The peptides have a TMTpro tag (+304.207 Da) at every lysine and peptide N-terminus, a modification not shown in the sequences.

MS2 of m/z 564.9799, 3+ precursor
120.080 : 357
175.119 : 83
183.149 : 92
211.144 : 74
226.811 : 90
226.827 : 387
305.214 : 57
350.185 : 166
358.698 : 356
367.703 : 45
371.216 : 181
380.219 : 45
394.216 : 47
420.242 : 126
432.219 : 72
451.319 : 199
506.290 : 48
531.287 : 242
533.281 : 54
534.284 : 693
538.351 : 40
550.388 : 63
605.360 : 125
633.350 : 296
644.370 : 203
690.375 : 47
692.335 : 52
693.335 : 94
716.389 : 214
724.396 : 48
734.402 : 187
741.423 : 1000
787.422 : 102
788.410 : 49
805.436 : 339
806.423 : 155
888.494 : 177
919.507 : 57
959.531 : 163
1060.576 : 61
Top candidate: DNVTAFPLVQER - secure
Mods: only the fixed ones
Chemical formula: C69[13C]7H122N18[15N]2O23
Error: +0.7 ppm
Matched intensity: 72%
Bond coverage: 10 of 11
Neutral mass: 1691.918 Da
Order not fixed by the main ion series: Q10-E11
Explained peaks: 741.423 [y6], 534.284 [b2], 120.080 [immonium F], 805.436 [b5], 633.350 [b3], 531.287 [y4], 716.389 [b4-H2O], 644.370 [y5], 734.402 [b4], 371.216 [y6++], 888.494 [y7], 959.531 [y8], 420.242 [b1], 605.360 [a3], 787.422 [b5-H2O], 183.149 [internal PL-CO], 175.119 [y1], 211.144 [internal PL], 432.219 [y3], 1060.576 [y9], 305.214 [intact tag], 788.410 [b5-NH3], 724.396 [y6-NH3], 506.290 [a2]

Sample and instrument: The digesting enzyme was trypsin. Measurements were performed with Orbitrap Fusion Lumos as the instrument.